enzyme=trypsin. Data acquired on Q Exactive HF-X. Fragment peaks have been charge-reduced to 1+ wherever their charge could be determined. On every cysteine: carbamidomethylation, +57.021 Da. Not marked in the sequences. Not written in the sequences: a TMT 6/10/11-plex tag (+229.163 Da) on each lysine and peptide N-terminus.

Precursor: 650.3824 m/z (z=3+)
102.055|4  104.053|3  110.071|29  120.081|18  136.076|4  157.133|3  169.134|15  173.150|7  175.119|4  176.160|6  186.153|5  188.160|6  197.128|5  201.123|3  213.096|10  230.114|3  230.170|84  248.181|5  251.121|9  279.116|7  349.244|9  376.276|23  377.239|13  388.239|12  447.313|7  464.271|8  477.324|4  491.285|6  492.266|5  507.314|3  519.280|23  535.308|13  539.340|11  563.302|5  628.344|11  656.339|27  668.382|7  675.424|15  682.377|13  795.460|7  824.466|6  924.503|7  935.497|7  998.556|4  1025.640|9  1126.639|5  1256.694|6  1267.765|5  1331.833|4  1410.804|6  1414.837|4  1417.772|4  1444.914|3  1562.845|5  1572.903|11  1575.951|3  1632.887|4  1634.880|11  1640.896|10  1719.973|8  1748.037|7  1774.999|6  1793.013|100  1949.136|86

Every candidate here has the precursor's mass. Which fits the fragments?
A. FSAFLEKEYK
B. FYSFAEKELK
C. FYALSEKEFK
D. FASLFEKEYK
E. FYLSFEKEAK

A

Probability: 99%
Explained peaks: 376.276 is y1 +K, 539.340 is y2 +Y, 668.382 is y3 +E, 1025.640 is y4 +K, 1267.765 is y6 +LE, 1414.837 is y7 +F, 1572.903 is y9 +SA, 377.239 is b1 +F, 464.271 is b2 +S, 535.308 is b3 +A, 682.377 is b4 +F, 795.460 is b5 +L, 924.503 is b6 +E, 1410.804 is b8 +KE, 349.244 is a1, 507.314 is a3, 1949.136 is prec, 102.055 is E immonium, 120.081 is F immonium, 136.076 is Y immonium, 230.170 is intact tag